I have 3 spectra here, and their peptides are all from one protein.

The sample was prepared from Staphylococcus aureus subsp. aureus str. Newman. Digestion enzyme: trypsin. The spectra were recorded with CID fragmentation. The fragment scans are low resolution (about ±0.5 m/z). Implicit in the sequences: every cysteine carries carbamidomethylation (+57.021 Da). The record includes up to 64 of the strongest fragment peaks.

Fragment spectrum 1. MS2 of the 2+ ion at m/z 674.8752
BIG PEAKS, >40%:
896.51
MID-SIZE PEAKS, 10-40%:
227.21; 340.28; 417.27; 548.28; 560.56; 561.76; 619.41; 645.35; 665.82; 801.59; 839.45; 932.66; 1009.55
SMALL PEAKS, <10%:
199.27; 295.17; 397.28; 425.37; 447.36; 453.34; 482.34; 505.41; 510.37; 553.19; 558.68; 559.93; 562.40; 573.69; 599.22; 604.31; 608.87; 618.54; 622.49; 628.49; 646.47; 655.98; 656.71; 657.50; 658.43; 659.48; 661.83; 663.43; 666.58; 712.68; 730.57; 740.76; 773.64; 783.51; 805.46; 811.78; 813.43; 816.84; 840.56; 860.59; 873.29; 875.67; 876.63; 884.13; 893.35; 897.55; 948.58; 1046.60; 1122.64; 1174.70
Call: ILLIGYGAMNQR
Probability: 0.99
Explained peaks:
- 199.27: a2
- 227.21: b2
- 340.28: b3
- 417.27: y3
- 425.37: a4
- 453.34: b4
- 482.34: a5
- 505.41: y9^2+
- 510.37: b5
- 548.28: y4
- 561.76: y10^2+
- 619.41: y5
- 665.82: prec-H2O^2+
- 730.57: b7
- 783.51: b8-H2O
- 801.59: b8
- 839.45: y7
- 840.56: y7 isotope
- 896.51: y8
- 897.55: y8 isotope
- 932.66: b9
- 1009.55: y9
- 1046.60: b10
- 1122.64: y10
- 1174.70: b11

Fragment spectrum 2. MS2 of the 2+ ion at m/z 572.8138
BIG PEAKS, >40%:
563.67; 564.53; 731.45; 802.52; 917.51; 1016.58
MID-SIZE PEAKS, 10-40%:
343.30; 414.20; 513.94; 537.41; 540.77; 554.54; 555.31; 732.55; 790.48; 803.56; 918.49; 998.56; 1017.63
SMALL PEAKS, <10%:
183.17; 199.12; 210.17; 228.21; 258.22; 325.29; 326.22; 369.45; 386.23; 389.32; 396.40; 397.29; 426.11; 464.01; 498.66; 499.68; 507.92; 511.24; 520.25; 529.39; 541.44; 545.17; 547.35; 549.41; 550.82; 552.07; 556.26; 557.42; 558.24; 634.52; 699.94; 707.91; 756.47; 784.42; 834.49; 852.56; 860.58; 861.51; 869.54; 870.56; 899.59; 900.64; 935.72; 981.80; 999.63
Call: KVDAPSGTLEK
Probability: 0.99
Explained peaks:
- 210.17: b2-H2O
- 228.21: b2
- 258.22: y2-H2O
- 325.29: b3-H2O
- 326.22: b3-NH3
- 343.30: b3
- 386.23: a4
- 389.32: y3
- 396.40: b4-H2O
- 414.20: b4
- 511.24: b5
- 529.39: y5-H2O
- 547.35: y5
- 563.67: prec-H2O^2+
- 634.52: y6
- 731.45: y7
- 732.55: y7 isotope
- 756.47: b8
- 784.42: y8-H2O
- 802.52: y8
- 803.56: y8 isotope
- 852.56: b9-NH3
- 869.54: b9
- 899.59: y9-H2O
- 900.64: y9-H2O isotope
- 917.51: y9
- 918.49: y9 isotope
- 998.56: b10
- 1016.58: y10
- 1017.63: y10 isotope

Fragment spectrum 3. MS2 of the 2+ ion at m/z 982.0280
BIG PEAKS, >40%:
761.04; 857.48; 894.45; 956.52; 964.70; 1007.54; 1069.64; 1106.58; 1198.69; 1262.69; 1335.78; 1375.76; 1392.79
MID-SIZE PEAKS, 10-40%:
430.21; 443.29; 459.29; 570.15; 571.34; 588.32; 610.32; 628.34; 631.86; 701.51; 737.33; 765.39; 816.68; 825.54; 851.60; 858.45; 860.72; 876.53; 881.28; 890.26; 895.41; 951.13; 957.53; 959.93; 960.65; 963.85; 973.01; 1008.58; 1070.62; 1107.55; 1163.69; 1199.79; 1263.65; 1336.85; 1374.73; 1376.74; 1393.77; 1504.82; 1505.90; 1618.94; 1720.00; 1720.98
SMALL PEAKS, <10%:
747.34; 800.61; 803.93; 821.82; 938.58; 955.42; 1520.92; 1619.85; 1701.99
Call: LAEEKGHEIVGVIENTPK
Probability: 0.99
Explained peaks:
- 443.29: b4
- 459.29: y4
- 571.34: b5
- 588.32: y5
- 610.32: b6-H2O
- 628.34: b6
- 631.86: b12^2+
- 701.51: y6
- 737.33: a7
- 747.34: b7-H2O
- 761.04: y14^2+
- 765.39: b7
- 800.61: y7
- 825.54: y15^2+
- 857.48: y8
- 858.45: y8 isotope
- 876.53: b8-H2O
- 890.26: y16^2+
- 894.45: b8
- 895.41: b8 isotope
- 938.58: y9-H2O
- 956.52: y9
- 957.53: y9 isotope
- 973.01: prec-H2O^2+
- 1007.54: b9
- 1008.58: b9 isotope
- 1069.64: y10
- 1070.62: y10 isotope
- 1106.58: b10
- 1107.55: b10 isotope
- 1163.69: b11
- 1198.69: y11
- 1199.79: y11 isotope
- 1262.69: b12
- 1263.65: b12 isotope
- 1335.78: y12
- 1336.85: y12 isotope
- 1374.73: y13-H2O
- 1375.76: b13
- 1376.74: b13 isotope
- 1392.79: y13
- 1393.77: y13 isotope
- 1504.82: b14
- 1505.90: b14 isotope
- 1520.92: y14
- 1618.94: b15
- 1619.85: b15 isotope
- 1701.99: b16-H2O
- 1720.00: b16
- 1720.98: b16 isotope

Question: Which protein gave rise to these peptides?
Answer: 4-hydroxy-tetrahydrodipicolinate reductase (dapB, A6QGU7).

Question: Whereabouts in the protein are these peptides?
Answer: ILLIGYGAMNQR (3-14), LAEEKGHEIVGVIENTPK (18-35), KVDAPSGTLEK (139-149).

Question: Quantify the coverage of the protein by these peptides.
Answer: 41 of its 240 residues (17%).